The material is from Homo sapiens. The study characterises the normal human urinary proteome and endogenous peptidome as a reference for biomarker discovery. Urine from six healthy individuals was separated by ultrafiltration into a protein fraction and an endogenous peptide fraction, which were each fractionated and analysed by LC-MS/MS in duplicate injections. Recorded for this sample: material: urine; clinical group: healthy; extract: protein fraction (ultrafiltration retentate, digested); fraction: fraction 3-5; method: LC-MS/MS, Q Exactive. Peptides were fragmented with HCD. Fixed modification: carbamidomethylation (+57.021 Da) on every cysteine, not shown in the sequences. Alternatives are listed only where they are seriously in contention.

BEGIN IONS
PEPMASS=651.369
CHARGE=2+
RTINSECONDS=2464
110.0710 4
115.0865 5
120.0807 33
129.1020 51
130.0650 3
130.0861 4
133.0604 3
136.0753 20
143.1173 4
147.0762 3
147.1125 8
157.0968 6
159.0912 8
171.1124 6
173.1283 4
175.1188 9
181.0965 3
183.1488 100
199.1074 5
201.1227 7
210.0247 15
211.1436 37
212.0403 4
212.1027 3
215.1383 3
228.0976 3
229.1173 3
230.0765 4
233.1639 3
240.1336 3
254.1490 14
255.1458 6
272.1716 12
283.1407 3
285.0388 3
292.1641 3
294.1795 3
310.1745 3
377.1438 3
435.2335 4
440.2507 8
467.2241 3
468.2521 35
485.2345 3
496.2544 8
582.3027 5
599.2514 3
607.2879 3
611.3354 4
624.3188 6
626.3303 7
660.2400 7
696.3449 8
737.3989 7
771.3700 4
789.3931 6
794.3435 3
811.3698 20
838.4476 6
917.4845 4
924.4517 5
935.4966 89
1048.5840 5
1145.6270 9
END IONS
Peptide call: GVPLPTLQWYK
How sure: secure
Mods: none
Explained intensity: 69%
Source protein: Protein sidekick-1 (SDK1, Q7Z5N4)
Protein positions: 412-422
Taxon: Homo sapiens
Residues the ladder does not order: G1-V2
Interpreted peaks: y1 at 147.1125, y2 at 310.1745, y3 at 496.2544, y4 at 624.3188, y5 at 737.3989, y6 at 838.4476, y7 at 935.4966, y7²⁺ at 468.2521, y8 at 1048.5840, y9 at 1145.6270, b2 at 157.0968, b3 at 254.1490, y1-NH3 at 130.0861, y2-H2O at 292.1641, y4-NH3 at 607.2879, y7-H2O at 917.4845, a2 at 129.1020, int PT-CO at 171.1124, int PT-H2O at 181.0965, int PL-CO at 183.1488, int PT at 199.1074, int PL at 211.1436, int TL at 215.1383, int PTLQ at 440.2507, int PTLQW at 626.3303, int PTLQWY at 789.3931, imm Y at 136.0753, imm W at 159.0912